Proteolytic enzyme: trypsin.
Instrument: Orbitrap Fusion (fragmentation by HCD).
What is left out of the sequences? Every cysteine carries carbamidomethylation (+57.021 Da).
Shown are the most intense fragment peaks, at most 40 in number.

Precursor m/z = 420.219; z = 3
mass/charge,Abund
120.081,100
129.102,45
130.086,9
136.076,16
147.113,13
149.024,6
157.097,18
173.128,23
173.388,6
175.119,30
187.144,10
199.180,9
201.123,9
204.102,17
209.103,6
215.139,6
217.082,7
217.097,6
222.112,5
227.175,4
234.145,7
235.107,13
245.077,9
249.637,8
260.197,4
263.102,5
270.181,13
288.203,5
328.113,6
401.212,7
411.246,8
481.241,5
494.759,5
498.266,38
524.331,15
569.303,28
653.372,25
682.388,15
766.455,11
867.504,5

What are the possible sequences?
1) FDETIELHVR (99%)

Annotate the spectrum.
mz,ion
175.12,y1
411.25,y3
524.33,y4
653.37,y5
766.46,y6
867.50,y7
263.10,b2
235.11,a2
120.08,imm(F)

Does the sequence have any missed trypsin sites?
There are none.

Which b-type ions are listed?
b2.

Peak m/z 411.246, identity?
The peak at m/z 411.246 comes from y3, that is, the last 3 residues (HVR), charge 1+.

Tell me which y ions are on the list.
y1, y3, y4, y5, y6 and y7.